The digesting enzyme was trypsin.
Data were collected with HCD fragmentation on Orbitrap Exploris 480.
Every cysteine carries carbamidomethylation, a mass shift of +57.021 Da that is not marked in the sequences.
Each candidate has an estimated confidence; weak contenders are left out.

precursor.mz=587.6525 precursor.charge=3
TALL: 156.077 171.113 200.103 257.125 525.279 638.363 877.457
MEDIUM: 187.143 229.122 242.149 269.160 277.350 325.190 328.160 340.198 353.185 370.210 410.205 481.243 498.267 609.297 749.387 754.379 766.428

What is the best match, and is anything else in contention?
1. GIAQAGAQGIQQIGQALH 0.99

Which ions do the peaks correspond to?
y5+ 525.28 | y1+ 156.08 | y6+ 638.36 | QQ internal 257.13 | AQ internal 200.10 | b2+ 171.11 | y8-NH3+ 877.46 | AQAG internal 328.16 | y3+ 340.20 | b9+ 754.38 | b3+ 242.15 | b4+ 370.21 | b4-NH3+ 353.19 | y7-NH3+ 749.39 | b6+ 498.27 | y2+ 269.16 | y7+ 766.43 | b6-NH3+ 481.24